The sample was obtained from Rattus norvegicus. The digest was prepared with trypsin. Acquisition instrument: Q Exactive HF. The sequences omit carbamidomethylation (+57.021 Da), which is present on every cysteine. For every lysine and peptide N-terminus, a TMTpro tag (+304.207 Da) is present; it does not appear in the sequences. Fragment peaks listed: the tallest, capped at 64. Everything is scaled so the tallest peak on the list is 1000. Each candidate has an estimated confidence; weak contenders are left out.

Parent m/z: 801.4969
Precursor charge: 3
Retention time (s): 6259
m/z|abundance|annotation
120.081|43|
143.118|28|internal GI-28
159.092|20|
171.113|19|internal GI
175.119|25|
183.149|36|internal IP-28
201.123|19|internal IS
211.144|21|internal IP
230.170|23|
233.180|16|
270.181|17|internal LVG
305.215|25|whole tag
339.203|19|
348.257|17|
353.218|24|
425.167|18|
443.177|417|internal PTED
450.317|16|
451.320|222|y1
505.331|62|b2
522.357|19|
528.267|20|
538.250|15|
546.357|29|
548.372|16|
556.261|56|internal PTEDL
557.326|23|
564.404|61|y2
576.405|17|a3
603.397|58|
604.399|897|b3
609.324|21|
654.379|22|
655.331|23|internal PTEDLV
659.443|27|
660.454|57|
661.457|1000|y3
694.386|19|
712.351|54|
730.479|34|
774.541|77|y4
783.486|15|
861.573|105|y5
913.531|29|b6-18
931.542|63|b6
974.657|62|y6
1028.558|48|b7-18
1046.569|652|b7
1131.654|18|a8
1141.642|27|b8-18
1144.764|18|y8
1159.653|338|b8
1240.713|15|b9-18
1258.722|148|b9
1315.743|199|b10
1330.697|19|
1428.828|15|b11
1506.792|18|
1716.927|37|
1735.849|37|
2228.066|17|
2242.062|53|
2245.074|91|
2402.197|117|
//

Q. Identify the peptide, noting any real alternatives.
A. SLVPTEDLVGIISIPLK
Estimated probability: 99%
Other candidates: nothing close